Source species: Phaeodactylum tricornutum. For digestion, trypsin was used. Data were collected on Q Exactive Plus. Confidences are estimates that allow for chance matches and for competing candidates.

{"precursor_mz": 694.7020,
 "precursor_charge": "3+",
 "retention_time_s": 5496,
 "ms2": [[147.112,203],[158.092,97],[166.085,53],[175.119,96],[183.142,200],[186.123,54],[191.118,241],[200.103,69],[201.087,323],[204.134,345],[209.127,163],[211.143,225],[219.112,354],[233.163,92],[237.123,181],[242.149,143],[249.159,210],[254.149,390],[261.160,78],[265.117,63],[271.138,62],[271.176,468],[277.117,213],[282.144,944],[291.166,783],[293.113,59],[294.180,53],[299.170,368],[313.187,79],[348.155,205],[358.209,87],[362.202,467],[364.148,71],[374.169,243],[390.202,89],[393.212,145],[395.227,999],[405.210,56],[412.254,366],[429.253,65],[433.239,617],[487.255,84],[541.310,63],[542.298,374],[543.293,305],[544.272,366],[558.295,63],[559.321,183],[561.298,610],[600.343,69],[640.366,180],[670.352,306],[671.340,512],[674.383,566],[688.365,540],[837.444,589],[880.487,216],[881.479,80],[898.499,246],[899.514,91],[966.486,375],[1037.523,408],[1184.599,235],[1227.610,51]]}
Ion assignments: 395.227 is b3-17, 282.144 is b2-17, 291.166 is y3, 433.239 is y5, 561.298 is y6, 837.444 is y8, 674.383 is y7, 688.365 is b5, 671.340 is b5-17, 271.176 is a2, 362.202 is y4, 1037.523 is y10, 966.486 is y9, 542.298 is b4-17, 299.170 is b2, 412.254 is b3, 544.272 is y6-17, 219.112 is FA internal, 204.134 is y2, 201.087 is AE internal, 670.352 is b5-18, 898.499 is b7, 374.169 is FEP internal, 191.118 is FA-28 internal, 1184.599 is y11, 211.143 is PL internal, 880.487 is b7-18, 277.117 is FE internal, 348.155 is FAE internal, 147.112 is y1, 559.321 is b4, 242.149 is IQ internal, 158.092 is a1, 233.163 is LF-28 internal, 390.202 is LFE internal, 358.209 is PLF internal, 487.255 is LFEP internal, 881.479 is b7-17, 313.187 is IQA internal, 261.160 is LF internal, 364.148 is AEY internal, 200.103 is QA internal, 541.310 is b4-18, 558.295 is PLFAE internal, 265.117 is EY-28 internal, 271.138 is QAA internal, 293.113 is EY internal, 405.210 is YIQ internal, 186.123 is y2-18
First choice: [Carbamidomethyl]-QILFEPLFAEYIQAASGK, about even